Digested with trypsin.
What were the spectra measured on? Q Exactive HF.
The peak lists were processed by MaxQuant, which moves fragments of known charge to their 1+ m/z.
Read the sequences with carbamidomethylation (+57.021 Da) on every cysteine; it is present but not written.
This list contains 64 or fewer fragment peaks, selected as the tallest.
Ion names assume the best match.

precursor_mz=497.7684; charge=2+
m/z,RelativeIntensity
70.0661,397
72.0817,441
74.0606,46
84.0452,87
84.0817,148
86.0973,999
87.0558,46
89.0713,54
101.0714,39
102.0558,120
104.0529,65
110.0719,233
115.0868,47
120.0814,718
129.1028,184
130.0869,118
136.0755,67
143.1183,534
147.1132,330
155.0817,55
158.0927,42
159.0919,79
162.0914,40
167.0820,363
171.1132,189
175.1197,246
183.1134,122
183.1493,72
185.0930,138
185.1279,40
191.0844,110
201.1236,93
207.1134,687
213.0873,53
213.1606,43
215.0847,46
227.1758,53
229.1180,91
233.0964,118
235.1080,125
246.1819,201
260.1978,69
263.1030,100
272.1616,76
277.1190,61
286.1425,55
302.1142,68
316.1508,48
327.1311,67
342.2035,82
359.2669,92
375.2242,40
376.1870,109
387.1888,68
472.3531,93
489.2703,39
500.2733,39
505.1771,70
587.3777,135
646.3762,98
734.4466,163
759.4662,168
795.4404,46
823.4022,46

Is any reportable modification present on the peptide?
No, there is none to report.

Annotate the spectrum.
imm(L/I) 86.0973, imm(F) 120.0814, imm(V) 72.0817, y1 147.1132, y2 246.1819, y1-H2O 129.1028, y6 734.4466, imm(K-NH3) 84.0817, y5 587.3777, a1 102.0558, a2 233.0964, y1-NH3 130.0869, int. FDL 376.1870, y4 472.3531, y3 359.2669, imm(E-H2O) 84.0452, int. DLL 342.2035, b4-H2O 505.1771, imm(M) 104.0529, int. FDLL 489.2703

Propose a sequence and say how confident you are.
{"EMFDLLVK": "99%"}

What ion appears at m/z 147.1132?
m/z 147.1132: y1, the last residue (K), charge 1+.